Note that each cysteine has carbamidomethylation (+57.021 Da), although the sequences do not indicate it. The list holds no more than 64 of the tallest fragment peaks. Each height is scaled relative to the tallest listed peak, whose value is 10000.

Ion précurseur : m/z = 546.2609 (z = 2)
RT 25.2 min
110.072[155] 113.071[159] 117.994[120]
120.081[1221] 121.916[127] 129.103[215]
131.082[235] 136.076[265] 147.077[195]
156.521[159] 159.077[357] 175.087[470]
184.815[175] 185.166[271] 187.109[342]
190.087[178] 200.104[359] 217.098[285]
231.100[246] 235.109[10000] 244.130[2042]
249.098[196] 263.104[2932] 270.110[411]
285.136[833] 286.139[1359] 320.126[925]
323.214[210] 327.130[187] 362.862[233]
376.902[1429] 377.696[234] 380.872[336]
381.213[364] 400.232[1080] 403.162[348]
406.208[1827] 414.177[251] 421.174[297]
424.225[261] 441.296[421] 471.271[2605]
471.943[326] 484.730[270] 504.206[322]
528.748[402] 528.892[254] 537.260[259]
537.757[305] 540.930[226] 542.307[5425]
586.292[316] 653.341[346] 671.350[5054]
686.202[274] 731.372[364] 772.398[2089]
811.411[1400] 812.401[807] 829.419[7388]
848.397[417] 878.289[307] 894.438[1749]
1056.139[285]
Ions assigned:
y1 +Q: 147.077
y2 +P: 244.130
y3 +R: 400.232
y4 +A: 471.271
y5 +A: 542.307
y6 +E: 671.350
y7 +T: 772.398
y8 +G: 829.419
b2 +DF: 263.104
b3 +G: 320.126
b4 +T: 421.174
b8: 848.397
y6-H2O: 653.341
y7-H2O²⁺: 377.696
y8-H2O: 811.411
y8-NH3: 812.401
y8-H2O²⁺: 406.208
b4-H2O: 403.162
a2: 235.109
prec-H2O²⁺: 537.260
int GT-CO: 131.082
int GT: 159.077
int TE: 231.100
F immonium: 120.081
prec-H2O²⁺+i: 537.757
Possible sequences:
1) DFGTEAARPQ (99%)
Mods: none
Elemental formula: C46H70N14O17
Precursor mass error: +2.7 ppm
Matched intensity: 76%
Bond coverage: 8 of 9
Protein match: Sclerostin (SOST, Q9BQB4)
Location: 181-190
Organism: Homo sapiens
Neutral mass: 1090.507 Da

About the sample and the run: Organism: Homo sapiens. The method of fragmentation was HCD.